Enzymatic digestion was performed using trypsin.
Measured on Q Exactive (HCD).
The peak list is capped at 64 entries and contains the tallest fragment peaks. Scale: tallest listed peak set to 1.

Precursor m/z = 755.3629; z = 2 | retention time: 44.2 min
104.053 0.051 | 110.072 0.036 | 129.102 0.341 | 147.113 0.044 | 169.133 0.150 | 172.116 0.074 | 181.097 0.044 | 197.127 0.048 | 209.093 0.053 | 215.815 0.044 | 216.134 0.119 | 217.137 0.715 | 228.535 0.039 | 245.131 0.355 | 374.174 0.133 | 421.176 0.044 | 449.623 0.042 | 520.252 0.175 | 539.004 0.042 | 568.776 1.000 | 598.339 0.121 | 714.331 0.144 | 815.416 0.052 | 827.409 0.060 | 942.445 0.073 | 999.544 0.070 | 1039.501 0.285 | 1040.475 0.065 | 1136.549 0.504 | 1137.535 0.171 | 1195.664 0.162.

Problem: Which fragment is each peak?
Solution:
- y1+ +K, 147.113
- y6+, 714.331
- y7+ +L, 827.409
- y8+ +D, 942.445
- y9+ +P, 1039.501
- y9++, 520.252
- y10+ +P, 1136.549
- y10++, 568.776
- b2+ +ML, 245.131
- b3+ +E, 374.174
- y1-H2O+, 129.102
- y2-H2O+, 216.134
- a2+, 217.137
- immonium M, 104.053

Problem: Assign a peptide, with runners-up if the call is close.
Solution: {"MLEPPDLSYETSK": "very high, 99%"}

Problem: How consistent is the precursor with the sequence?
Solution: By calculation the m/z is 755.3607, which means an error of +2.9 ppm.

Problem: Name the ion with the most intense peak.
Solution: m/z 568.776: y10++, the last 10 residues (PPDLSYETSK), charge 2+.